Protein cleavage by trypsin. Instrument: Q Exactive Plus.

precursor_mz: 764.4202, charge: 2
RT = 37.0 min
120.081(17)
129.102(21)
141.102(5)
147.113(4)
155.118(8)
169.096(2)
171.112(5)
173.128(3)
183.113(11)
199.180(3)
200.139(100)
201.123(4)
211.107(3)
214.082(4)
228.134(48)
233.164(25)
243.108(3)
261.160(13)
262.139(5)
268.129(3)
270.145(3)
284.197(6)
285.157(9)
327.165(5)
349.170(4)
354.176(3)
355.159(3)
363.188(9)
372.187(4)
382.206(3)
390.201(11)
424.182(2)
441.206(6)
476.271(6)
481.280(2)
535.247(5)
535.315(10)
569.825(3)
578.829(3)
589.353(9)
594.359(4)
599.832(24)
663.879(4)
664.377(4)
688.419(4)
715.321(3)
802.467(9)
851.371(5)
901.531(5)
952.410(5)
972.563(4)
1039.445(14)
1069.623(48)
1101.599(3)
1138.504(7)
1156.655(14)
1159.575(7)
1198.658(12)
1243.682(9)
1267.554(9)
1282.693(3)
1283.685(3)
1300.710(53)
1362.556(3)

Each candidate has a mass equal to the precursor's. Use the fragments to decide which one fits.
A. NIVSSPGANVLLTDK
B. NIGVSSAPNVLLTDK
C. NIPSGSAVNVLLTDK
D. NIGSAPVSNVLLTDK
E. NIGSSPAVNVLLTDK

The peptide is NIGSSPAVNVLLTDK (E).

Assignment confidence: 0.99
Annotated peaks: 129.102 y1-H2O, 141.102 int PA-CO, 147.113 y1, 169.096 int PA, 171.112 int IG, 200.139 a2, 211.107 b2-NH3, 228.134 b2, 262.139 y2, 268.129 b3-NH3, 285.157 b3, 354.176 b4-H2O, 355.159 b4-NH3, 363.188 y3, 372.187 b4, 382.206 int PAVN, 441.206 b5-H2O, 476.271 y4, 535.315 y10 2+, 569.825 y11-H2O 2+, 578.829 y11 2+, 589.353 y5, 594.359 int PAVNVL, 688.419 y6, 802.467 y7, 901.531 y8, 972.563 y9, 1069.623 y10, 1156.655 y11, 1243.682 y12, 1282.693 y13-H2O, 1283.685 y13-NH3, 1300.710 y13